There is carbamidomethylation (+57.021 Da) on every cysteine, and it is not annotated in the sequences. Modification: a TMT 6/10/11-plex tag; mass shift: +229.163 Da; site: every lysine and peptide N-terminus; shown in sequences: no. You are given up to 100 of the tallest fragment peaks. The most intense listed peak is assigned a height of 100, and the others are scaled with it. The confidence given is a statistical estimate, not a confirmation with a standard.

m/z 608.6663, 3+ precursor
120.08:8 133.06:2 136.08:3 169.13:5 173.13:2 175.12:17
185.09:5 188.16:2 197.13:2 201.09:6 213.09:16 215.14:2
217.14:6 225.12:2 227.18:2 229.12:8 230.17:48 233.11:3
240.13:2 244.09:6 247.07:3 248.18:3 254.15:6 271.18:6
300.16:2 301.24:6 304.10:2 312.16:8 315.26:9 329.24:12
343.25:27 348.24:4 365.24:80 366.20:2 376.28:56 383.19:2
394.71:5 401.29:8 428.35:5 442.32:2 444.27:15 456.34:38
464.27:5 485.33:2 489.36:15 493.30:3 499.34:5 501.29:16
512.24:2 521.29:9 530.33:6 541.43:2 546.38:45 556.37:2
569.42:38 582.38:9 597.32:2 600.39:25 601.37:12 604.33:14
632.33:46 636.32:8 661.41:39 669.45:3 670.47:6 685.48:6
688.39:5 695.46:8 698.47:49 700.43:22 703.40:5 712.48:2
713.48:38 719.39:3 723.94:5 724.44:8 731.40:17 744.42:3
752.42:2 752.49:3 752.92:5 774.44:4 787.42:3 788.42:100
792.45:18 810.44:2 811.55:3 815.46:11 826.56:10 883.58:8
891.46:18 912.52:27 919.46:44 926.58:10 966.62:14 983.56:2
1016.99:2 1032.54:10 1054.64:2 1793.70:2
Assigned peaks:
m/z 376.28: y1 +K
m/z 489.36: y2 +L
m/z 546.38: y3 +G
m/z 661.41: y4 +D
m/z 792.45: y5 +M
m/z 329.24: b1 +V
m/z 444.27: b2 +D
m/z 501.29: b3 +G
m/z 632.33: b4 +M
m/z 731.40: b5 +V
m/z 788.42: b6 +G
m/z 919.46: b7 +M
m/z 1032.54: b8 +L
m/z 774.44: y5-H2O
m/z 301.24: a1
m/z 604.33: a4
m/z 703.40: a5
m/z 891.46: a7
m/z 304.10: int DGM
m/z 230.17: whole tag
Rank 1: VDGMVGMLMDGLK
How sure: high, 99%
Modified residues: only the fixed ones
Error: +0.5 ppm
Share of listed intensity explained: 43%
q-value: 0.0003
Source protein: Ectonucleotide pyrophosphatase/phosphodiesterase family member 1 (ENPP1, P22413)
Location: 396-408
Taxon: Homo sapiens
Observed mass: 1822.977 Da
Order taken from the database: none

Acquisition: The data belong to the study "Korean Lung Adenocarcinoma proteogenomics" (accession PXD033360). Species sampled: Homo sapiens. The sample was digested using trypsin. Instrument = Q Exactive; fragmentation = HCD.